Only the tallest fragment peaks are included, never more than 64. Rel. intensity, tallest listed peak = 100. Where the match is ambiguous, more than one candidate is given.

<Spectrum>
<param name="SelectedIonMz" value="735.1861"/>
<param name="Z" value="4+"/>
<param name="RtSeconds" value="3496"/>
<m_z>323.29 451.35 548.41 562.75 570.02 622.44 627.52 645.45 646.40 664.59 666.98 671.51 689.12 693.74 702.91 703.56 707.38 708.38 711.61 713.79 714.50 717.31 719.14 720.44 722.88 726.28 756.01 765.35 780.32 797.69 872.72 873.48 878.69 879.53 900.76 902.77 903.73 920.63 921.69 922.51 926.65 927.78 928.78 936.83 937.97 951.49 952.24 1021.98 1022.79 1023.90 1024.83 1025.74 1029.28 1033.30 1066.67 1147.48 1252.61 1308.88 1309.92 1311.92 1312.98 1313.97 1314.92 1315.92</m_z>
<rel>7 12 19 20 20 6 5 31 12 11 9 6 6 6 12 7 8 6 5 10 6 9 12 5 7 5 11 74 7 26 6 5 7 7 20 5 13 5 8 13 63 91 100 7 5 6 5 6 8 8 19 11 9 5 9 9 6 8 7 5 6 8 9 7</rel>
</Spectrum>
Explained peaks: 797.69: b13³⁺, 900.76: b10²⁺, 562.75: y7³⁺, 548.41: y2, 451.35: y1, 1252.61: b8, 1033.30: y10²⁺
First choice: [TMTpro]-PMINLYTDK[TMTpro]DTGK[TMTpro]PK[TMTpro] (confident)
Chemical formula: C108[13C]28H225N23[15N]8O36S | Mass error: +0.1 ppm | Share of listed intensity explained: 12% | Bonds covered: 5 of 14 | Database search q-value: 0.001 | From protein: TATA-binding protein-associated factor 2N (TAF15, Q92804) | Location: 269-283 | Organism: Homo sapiens | Observed mass: 2936.715 Da

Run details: Sample origin: Homo sapiens. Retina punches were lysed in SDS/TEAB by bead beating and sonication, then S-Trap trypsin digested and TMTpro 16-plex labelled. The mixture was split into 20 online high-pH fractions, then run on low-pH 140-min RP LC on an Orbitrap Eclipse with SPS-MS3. Experimental condition: material: retina (macular punch inferior to fovea); mixed in multiplex: post-mortem interval 12 h and 18 h, 7 donors; fraction: high pH fraction 40% acetonitrile. The digesting enzyme was trypsin. Instrument: Orbitrap Eclipse; fragmentation: CID. Fragments were measured at unit resolution, so match them within 0.5 m/z.